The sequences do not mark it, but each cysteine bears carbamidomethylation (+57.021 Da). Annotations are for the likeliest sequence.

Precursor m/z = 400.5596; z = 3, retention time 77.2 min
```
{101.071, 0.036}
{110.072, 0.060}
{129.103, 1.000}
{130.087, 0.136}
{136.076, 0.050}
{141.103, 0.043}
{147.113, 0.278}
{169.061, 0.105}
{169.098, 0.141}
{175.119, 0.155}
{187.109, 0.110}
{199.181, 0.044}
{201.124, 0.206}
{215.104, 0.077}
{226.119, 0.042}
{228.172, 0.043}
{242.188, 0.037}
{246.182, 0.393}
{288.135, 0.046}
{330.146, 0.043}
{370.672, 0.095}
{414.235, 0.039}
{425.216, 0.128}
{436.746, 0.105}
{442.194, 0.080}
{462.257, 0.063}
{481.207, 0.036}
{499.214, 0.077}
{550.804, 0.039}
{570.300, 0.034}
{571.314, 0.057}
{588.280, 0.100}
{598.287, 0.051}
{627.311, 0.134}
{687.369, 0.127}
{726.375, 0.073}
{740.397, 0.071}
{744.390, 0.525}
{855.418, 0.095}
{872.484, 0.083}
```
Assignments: y1-H2O at 129.103; y7 at 744.390; y2 at 246.182; y1 at 147.113; y1-NH3 at 130.087; y6 at 687.369; a2 at 187.109; y8²⁺ at 436.746; y8 at 872.484; int(PQTD) at 442.194; b2 at 215.104; y7-H2O at 726.375; y4 at 462.257; y2-H2O at 228.172; y10²⁺ at 550.804; int(DLKG) at 414.235; imm. Q at 101.071
Match: VDLKGPQTDVK (99%)
PTMs: none | Elemental formula: C52H90N14O18 | Mass error: +1.0 ppm | Protein's organism: Homo sapiens | Measured neutral mass: 1198.657 Da | Stretches of unproven order: P6-Q7, T8-D9

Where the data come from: Sampled organism(s): Homo sapiens. Experimental condition: material: cell line; strain: PEO1. Digestion was done with trypsin. The fragmentation method was HCD.